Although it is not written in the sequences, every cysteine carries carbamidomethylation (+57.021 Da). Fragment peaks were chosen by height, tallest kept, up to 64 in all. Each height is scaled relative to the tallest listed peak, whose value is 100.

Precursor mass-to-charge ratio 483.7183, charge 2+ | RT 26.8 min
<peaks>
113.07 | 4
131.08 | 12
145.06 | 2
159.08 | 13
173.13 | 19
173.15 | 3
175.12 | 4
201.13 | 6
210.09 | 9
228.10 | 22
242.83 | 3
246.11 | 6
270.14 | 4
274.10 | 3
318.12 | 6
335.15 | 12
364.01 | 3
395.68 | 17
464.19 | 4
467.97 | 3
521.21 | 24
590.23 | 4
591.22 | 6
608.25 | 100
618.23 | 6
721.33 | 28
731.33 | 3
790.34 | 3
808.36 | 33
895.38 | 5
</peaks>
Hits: {"ASSLSGECR": 0.99}
PTMs: only the fixed ones; Chemical formula: C36H63N13O16S; Calculated mass: 965.4236 Da; Intensity explained: 88%; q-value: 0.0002; Protein's organism: Saccharomyces cerevisiae; Order not shown by the fragments: A1-S2
Ions assigned: 131.08: a2+, 145.06: int(SG), 159.08: b2+, 173.13: int(SL-CO), 175.12: y1+, 201.13: int(SL), 228.10: b3-H2O+, 246.11: b3+, 274.10: int(SGE), 318.12: y2-NH3+, 335.15: y2+, 395.68: y7-H2O++, 464.19: y3+, 521.21: y4+, 590.23: y5-H2O+, 591.22: y5-NH3+, 608.25: y5+, 721.33: y6+, 808.36: y7+

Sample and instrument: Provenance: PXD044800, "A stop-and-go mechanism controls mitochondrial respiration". Sampled organism(s): Saccharomyces cerevisiae. Mitochondria solubilised in digitonin for blue-native PAGE slices, or in Laemmli buffer for SDS-PAGE sections; in-gel tryptic digestion; nano-LC C18 reversed phase; Orbitrap Exploris 480, positive mode, data-dependent HCD MS/MS, label-free. Sample conditions: material: mitochondria. Cleaved with trypsin. MS/MS acquired on Orbitrap Exploris 480.